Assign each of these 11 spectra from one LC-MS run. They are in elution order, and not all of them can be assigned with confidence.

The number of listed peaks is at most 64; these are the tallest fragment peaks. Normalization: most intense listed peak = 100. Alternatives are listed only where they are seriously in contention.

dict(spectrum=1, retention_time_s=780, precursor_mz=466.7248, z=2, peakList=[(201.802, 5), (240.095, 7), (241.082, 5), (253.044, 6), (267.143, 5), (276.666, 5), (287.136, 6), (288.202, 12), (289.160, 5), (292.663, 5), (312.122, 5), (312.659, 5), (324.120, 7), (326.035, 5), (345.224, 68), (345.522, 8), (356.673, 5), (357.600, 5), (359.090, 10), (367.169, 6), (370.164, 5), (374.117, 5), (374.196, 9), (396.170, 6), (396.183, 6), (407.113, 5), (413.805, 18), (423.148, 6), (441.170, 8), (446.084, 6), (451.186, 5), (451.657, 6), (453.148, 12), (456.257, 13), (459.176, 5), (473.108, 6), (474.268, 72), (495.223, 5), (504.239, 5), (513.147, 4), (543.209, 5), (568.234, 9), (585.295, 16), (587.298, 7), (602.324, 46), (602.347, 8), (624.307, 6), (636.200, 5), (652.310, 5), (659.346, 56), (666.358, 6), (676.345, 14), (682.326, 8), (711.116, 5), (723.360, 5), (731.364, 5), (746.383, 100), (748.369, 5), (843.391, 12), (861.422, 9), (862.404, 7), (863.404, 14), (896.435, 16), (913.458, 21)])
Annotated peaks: {"y2": 288.202, "y3": 345.224, "y4": 474.268, "y5": 602.324, "y6": 659.346, "y7": 746.383, "b5": 459.176, "y4-H2O": 456.257, "y5-NH3": 585.295, "y5-H2O++": 292.663, "y8-H2O": 843.391, "b5-H2O": 441.170}
Proposed peptide: ADSGQEGLR 99%

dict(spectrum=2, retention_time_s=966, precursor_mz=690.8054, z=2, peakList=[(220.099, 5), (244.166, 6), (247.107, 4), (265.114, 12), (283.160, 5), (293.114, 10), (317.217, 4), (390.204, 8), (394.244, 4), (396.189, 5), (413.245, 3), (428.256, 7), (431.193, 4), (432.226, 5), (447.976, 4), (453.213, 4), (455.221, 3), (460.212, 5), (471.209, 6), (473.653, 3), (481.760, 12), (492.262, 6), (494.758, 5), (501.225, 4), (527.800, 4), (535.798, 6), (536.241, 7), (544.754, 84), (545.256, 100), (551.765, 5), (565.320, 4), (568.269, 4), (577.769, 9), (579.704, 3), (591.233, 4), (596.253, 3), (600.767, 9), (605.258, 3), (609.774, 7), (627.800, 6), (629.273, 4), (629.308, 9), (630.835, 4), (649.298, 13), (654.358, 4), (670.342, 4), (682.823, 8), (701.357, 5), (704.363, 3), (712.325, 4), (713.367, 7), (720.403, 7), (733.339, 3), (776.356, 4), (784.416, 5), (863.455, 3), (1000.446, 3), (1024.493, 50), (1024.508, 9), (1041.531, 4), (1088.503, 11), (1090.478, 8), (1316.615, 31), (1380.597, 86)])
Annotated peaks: {"y4": 492.262, "y6": 776.356, "y10": 1088.503, "y10++": 544.754, "b2": 293.114, "b6": 605.258, "y5-CH4SO": 565.320, "y10-CH4SO": 1024.508, "y10-NH3++": 536.241, "y11-NH3++": 600.767, "y10++ isotope": 545.256}
Proposed peptide: YEPSGAM(ox)HGIM(ox)R 90%

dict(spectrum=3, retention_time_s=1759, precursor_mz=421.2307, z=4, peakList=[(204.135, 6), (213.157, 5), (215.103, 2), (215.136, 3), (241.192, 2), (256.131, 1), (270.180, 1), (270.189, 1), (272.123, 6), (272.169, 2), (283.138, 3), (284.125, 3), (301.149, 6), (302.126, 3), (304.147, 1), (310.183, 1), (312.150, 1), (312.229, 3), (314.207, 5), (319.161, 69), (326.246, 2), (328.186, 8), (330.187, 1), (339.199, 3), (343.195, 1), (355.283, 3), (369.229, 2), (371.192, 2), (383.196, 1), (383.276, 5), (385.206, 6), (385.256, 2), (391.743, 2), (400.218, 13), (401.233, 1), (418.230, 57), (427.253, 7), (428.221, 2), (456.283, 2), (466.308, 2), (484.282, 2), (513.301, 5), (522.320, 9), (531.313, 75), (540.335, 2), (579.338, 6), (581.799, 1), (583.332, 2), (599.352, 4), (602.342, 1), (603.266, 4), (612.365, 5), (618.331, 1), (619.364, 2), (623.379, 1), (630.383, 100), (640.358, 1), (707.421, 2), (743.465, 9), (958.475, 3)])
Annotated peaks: {"y3": 385.256, "y4": 522.320, "y5": 579.338, "b2": 270.189, "b3": 383.276, "b5": 599.352, "b4-H2O": 466.308, "a3": 355.283}
Proposed peptide: RILTDYGFHGHPLR 90%

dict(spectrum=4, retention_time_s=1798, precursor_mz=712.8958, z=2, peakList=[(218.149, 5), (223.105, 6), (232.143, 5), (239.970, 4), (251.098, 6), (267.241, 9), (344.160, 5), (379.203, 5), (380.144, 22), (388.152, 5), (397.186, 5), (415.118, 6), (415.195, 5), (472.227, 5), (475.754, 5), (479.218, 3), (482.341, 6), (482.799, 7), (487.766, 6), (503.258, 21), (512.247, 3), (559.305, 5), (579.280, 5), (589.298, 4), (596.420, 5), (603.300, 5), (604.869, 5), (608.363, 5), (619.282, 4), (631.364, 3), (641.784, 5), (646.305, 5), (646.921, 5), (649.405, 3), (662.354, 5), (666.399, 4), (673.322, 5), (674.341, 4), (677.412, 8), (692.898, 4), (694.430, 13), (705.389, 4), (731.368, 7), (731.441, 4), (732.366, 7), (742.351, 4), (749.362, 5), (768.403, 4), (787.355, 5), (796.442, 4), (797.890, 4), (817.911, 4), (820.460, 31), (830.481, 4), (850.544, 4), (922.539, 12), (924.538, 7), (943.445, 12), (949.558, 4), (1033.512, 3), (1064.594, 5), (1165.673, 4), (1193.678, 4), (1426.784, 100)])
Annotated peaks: {"y2": 232.143, "y5": 503.258, "y7": 731.368, "y9": 943.445, "y9++": 472.227, "b4": 482.341, "b6": 694.430, "b8": 922.539, "b10": 1064.594, "y3-NH3": 344.160, "y4-NH3": 415.195, "b6-NH3": 677.412}
Proposed peptide: LIVRPDIDAAEGR 90%

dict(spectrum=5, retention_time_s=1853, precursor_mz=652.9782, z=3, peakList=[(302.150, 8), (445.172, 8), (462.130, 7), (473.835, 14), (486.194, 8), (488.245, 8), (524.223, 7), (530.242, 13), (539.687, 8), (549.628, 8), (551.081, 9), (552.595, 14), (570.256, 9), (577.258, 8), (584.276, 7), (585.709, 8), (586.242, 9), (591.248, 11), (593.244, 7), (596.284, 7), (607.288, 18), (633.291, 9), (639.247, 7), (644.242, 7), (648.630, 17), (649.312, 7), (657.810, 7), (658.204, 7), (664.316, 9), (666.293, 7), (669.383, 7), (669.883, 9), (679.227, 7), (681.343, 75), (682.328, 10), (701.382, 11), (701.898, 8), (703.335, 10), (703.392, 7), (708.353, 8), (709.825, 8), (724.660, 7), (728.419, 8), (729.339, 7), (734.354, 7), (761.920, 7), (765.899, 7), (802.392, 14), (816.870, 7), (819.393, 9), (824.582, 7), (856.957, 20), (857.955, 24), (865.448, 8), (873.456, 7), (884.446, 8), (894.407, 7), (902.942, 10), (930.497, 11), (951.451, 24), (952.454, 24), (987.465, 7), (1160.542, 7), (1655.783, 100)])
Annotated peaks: {"y6": 681.343, "y9": 952.454, "y15": 1655.783, "y15+++": 552.595, "b3": 302.150, "b6": 649.312, "y6-NH3": 664.316, "y15-H2O++": 819.393, "b9-H2O": 987.465}
Proposed peptide: AVMPSYNEIDGVPSHANR 60% / anything else 40%

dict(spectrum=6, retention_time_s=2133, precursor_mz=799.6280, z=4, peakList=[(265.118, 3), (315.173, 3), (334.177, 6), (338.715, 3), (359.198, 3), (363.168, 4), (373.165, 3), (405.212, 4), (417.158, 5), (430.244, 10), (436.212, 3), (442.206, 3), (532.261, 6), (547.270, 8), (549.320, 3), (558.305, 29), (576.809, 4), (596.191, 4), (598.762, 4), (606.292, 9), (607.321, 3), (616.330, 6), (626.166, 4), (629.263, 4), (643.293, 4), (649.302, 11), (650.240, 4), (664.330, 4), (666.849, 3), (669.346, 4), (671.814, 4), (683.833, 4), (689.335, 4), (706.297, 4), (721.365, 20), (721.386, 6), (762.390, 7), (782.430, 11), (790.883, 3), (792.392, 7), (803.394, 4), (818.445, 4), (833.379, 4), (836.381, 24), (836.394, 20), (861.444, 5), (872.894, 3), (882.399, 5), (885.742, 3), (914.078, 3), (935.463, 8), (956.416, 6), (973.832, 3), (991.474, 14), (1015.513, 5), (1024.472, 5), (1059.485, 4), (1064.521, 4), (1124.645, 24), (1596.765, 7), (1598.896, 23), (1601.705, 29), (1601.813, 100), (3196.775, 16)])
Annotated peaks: {"y3": 359.198, "y4": 430.244, "y5": 558.305, "y6": 721.365, "y7": 836.394, "y8": 935.463, "y10++": 532.261, "y12++": 649.302, "b3": 334.177, "b4": 405.212, "y15-H2O++": 790.883, "b10-H2O": 833.379, "b12-NH3": 1059.485, "internal YQA": 363.168}
Proposed peptide: VSFAGGGSTSPQDYKDVTTYAAGVDYQASPR 90%

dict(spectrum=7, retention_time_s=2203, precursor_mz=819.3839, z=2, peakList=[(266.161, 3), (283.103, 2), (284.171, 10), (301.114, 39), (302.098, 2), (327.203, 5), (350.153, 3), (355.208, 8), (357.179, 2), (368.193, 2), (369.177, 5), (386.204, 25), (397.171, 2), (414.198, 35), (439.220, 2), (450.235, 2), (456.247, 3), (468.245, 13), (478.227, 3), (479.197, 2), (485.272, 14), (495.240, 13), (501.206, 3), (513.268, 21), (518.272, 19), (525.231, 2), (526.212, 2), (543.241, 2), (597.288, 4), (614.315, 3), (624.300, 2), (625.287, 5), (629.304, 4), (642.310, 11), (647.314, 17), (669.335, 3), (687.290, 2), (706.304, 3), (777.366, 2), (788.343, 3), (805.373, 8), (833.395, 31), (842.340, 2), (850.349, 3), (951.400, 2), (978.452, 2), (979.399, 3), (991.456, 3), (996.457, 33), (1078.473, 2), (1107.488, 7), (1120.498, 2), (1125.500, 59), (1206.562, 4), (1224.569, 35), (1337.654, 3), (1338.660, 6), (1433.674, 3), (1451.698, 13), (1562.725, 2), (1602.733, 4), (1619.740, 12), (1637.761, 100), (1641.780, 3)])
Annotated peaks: {"y2": 284.171, "y3": 355.208, "y4": 518.272, "y5": 647.314, "y6": 833.395, "y7": 996.457, "y8": 1125.500, "y9": 1224.569, "y10": 1337.654, "y10++": 669.335, "y11": 1451.698, "b3": 301.114, "b4": 414.198, "b5": 513.268, "b6": 642.310, "b7": 805.373, "b8": 991.456, "b9": 1120.498, "y2-H2O": 266.161, "y5-H2O": 629.304, "y7-H2O": 978.452, "y8-H2O": 1107.488, "y9-H2O": 1206.562, "y11-H2O": 1433.674, "y12-H2O": 1562.725, "b3-H2O": 283.103, "b4-NH3": 397.171, "b6-H2O": 624.300, "b6-NH3": 625.287, "b7-NH3": 788.343, "a4": 386.204, "a5": 485.272, "a6": 614.315, "prec": 1637.761, "internal NLV": 327.203, "internal YW": 350.153, "internal ENL": 357.179, "internal ENLV": 456.247, "internal EYAH": 501.206}
Proposed peptide: GENLVEYWEYAHK 99%

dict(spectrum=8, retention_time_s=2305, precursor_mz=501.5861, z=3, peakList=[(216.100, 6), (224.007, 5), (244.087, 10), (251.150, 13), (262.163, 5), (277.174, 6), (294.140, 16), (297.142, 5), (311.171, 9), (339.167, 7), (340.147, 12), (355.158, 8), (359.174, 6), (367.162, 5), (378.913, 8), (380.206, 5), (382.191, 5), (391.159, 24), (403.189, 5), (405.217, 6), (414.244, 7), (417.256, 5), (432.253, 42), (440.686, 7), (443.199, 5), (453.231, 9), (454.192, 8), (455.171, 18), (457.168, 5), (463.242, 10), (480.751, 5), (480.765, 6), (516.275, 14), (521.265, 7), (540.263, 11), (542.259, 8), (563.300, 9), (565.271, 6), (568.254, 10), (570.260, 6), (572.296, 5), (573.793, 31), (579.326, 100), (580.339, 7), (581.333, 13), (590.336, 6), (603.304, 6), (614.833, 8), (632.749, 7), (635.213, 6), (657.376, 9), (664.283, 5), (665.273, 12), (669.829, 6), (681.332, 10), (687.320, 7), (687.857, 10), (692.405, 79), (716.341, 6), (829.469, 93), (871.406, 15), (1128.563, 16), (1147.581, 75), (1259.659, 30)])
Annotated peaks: {"y4": 432.253, "y5": 579.326, "y6": 692.405, "y7": 829.469, "y8++": 480.751, "y9++": 516.275, "y10++": 573.793, "y11": 1259.659, "y4-H2O": 414.244, "y10-H2O": 1128.563, "y10-NH3++": 565.271, "b3-H2O": 339.167, "b3-NH3": 340.147, "b4-H2O": 454.192, "b4-NH3": 455.171, "a2": 216.100, "internal HL": 251.150, "internal MHL": 382.191, "internal AMHL": 453.231}
Proposed peptide: ENIDAMHLFGVTR 99%

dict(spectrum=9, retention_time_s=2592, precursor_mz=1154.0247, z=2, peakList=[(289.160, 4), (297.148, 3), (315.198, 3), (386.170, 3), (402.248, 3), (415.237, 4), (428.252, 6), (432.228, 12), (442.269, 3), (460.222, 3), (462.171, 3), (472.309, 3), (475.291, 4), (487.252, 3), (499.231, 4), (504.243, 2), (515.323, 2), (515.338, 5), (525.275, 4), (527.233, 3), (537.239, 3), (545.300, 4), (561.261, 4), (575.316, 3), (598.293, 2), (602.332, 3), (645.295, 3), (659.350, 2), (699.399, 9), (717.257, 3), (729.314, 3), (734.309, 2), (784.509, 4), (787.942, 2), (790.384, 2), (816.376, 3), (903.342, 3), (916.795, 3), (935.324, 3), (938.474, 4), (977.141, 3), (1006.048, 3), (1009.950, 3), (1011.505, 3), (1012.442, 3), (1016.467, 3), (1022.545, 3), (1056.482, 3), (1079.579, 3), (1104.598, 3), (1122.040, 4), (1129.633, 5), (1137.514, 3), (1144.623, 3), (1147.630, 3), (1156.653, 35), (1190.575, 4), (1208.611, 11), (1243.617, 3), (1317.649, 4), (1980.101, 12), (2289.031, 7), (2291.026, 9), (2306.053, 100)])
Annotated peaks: {"y4": 432.228, "y6": 602.332, "y7": 659.350, "y8": 790.384, "b6": 734.309, "b6-NH3": 717.257, "b8-NH3": 903.342}
Proposed peptide: QAQM(ox)MQDAAGPMAGLMGGLPGMK 30% / QAQMM(ox)QDAAGPMAGLMGGLPGMK 30% / anything else 40%
The doubt is over which residue is modified.

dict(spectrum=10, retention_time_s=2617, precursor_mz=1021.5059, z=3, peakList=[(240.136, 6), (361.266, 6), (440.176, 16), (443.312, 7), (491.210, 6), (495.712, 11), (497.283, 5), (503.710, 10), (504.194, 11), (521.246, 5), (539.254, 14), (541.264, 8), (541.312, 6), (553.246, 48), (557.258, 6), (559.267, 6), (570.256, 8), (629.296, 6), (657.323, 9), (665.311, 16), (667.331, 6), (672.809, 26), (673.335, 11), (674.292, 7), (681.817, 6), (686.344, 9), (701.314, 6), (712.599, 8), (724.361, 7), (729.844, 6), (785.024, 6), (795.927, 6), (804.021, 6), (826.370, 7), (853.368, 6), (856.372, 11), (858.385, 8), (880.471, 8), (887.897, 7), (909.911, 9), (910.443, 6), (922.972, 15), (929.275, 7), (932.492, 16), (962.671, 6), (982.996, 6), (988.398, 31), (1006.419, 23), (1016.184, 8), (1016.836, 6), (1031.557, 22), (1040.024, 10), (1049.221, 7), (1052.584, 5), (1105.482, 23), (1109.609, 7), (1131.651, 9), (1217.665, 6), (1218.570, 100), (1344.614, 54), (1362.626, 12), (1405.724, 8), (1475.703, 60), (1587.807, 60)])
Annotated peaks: {"y8": 932.492, "y9": 1031.557, "y11": 1217.665, "y15": 1587.807, "y18++": 922.972, "b6": 701.314, "b9": 1006.419, "b10": 1105.482, "b11": 1218.570, "b13": 1362.626, "b14": 1475.703, "b9-H2O": 988.398, "b13-H2O": 1344.614, "internal PADSSV": 557.258}
Proposed peptide: QEQVTDM(ox)SAVLSGLPADSSVVDTEVEVLK 90%

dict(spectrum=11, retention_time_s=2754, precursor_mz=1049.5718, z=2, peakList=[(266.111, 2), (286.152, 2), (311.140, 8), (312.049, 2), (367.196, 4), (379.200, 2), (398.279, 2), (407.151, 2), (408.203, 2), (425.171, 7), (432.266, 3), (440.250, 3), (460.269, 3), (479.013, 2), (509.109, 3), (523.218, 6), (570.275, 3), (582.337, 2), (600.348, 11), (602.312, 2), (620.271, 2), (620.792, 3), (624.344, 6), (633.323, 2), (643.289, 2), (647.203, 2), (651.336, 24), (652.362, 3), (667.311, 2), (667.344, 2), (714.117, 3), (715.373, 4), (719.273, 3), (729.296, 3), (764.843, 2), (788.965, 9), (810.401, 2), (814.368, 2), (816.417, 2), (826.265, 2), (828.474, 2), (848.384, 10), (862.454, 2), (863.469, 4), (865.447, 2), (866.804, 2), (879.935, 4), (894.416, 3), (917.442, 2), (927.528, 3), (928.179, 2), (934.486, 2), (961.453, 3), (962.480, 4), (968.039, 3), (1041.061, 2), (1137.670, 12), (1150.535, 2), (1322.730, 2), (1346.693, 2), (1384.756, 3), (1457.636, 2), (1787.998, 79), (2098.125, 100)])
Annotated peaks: {"y3": 432.266, "y5": 600.348, "y6": 715.373, "y7": 828.474, "y8": 927.528, "y10": 1137.670, "y16": 1787.998, "y17++": 968.039, "b2": 311.140, "b4": 523.218, "b5": 620.271, "b7": 848.384, "b8": 961.453, "prec-NH3++": 1041.061, "prec": 2098.125, "internal PDPDLL": 651.336}
Proposed peptide: YFPDPDLLPLVLDPAWVK 99%

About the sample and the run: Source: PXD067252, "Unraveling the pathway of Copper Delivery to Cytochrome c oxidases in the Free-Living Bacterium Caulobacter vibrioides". Sample origin: Caulobacter vibrioides NA1000. Recorded for this sample: strain: NA1000; material: whole cells. Digestion: trypsin. The experiment used timsTOF Pro as its mass spectrometer.